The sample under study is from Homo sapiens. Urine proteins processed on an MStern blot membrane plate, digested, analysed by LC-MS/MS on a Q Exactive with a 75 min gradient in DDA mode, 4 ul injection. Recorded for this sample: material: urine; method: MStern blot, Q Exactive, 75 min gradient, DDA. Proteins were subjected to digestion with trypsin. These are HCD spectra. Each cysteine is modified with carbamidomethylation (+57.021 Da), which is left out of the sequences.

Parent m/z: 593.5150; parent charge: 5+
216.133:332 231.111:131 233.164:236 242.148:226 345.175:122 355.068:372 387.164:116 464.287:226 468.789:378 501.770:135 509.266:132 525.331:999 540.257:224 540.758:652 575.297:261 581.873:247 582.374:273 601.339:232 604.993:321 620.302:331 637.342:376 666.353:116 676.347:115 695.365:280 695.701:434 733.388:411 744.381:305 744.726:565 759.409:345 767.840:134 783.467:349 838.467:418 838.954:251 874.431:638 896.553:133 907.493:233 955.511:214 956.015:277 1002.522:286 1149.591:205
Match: SKEFQLFSSPHGKDLLFKDSAHGFLK - 99%
Mods: none
Elemental formula: C138H207N35O38
Organism: Homo sapiens
Neutral mass: 2962.539 Da
Residues whose order the peaks leave open: S1-K2, F4-Q5, G12-L16, S20-A21, G23-K26
Fragment assignments:
874.431	y8
695.701	y19^3 M+1
838.467	y15^2
733.388	b6
637.342	y17^3
759.409	y7
216.133	b2
620.302	b5
604.993	y16^3
744.381	y20^3
1002.522	y9
695.365	y19^3
956.015	y17^2 M+1
575.297	y10^2
601.339	y5
242.148	QL internal
464.287	y4
955.511	y17^2
1149.591	y10
501.770	y9^2
345.175	b3
666.353	y18^3